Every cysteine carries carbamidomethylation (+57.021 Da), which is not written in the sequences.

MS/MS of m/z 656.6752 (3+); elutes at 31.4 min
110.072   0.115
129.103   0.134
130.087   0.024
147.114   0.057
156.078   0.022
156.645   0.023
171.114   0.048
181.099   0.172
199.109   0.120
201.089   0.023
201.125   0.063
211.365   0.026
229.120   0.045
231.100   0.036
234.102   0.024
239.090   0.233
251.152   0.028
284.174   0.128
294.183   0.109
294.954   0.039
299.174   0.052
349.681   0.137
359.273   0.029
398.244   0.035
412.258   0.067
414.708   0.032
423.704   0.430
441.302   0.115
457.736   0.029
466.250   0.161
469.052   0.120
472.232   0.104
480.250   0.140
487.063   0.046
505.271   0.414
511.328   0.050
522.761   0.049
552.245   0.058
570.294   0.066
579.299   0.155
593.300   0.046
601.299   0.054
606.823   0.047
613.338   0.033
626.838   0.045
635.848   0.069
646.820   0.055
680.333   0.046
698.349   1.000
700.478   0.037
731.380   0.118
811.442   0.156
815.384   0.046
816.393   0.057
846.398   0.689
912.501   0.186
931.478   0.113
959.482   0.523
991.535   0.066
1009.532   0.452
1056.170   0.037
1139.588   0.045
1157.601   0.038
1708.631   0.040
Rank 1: KRTTEDDIPTLPTSEHK, 99%
Modifications: none
Formula: C83H138N24O31
Error: +4.0 ppm
Intensity explained: 75%
Bonds covered: 9 of 16
Taxon: Homo sapiens
Stretches of unproven order: K1-D6, T13-E15
What each peak is:
110.072,immonium H
129.103,y1-H2O
130.087,y1-NH3
147.114,y1
171.114,int. PT-CO
181.099,int. PT-H2O
199.109,int. PT
201.125,int. DI-CO
229.120,int. DI
231.100,int. TE
284.174,y2
349.681,y6^2+
423.704,b7^2+
480.250,b8^2+
505.271,y9^2+
552.245,int. PTSEH
570.294,b10-H2O^2+
579.299,b10^2+
601.299,y5
626.838,b11-H2O^2+
635.848,b11^2+
680.333,y6-H2O
698.349,y6
731.380,b6
811.442,y7
846.398,b7
912.501,y8
959.482,b8
991.535,y9-H2O
1009.532,y9
1139.588,b10-H2O
1157.601,b10

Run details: Organism: Homo sapiens. Proteolysis was carried out with trypsin. Ions fragmented via HCD.